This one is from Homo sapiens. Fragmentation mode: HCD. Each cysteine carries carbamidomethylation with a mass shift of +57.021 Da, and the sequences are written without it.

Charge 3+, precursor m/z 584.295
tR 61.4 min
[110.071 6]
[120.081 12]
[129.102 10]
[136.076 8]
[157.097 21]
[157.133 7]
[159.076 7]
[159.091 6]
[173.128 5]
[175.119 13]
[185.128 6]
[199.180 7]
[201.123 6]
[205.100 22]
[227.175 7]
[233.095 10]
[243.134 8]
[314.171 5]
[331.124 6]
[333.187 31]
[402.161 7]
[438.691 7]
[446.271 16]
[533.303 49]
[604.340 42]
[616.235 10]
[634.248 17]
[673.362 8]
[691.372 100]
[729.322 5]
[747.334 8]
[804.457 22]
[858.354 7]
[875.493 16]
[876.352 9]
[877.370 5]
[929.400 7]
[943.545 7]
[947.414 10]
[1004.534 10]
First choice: TMSDQALEALSASLGTR (prob. 0.99)
Intensity explained: 80%
Cleavages seen: 11 of 16
Protein's organism: Homo sapiens
Measured neutral mass: 1749.863 Da
Fragment assignments:
175.119	y1
333.187	y3
446.271	y4
533.303	y5
604.340	y6
691.372	y7
804.457	y8
875.493	y9
1004.534	y10
233.095	b2
634.248	b6
747.334	b7
947.414	b9
673.362	y7-H2O
616.235	b6-H2O
729.322	b7-H2O
929.400	b9-H2O
205.100	a2
157.133	int(AL-CO)
159.076	int(SA)
173.128	int(LS-CO)
185.128	int(AL)
201.123	int(LS)
243.134	int(LE)
314.171	int(ALE)
331.124	int(SDQ)
402.161	int(SDQA)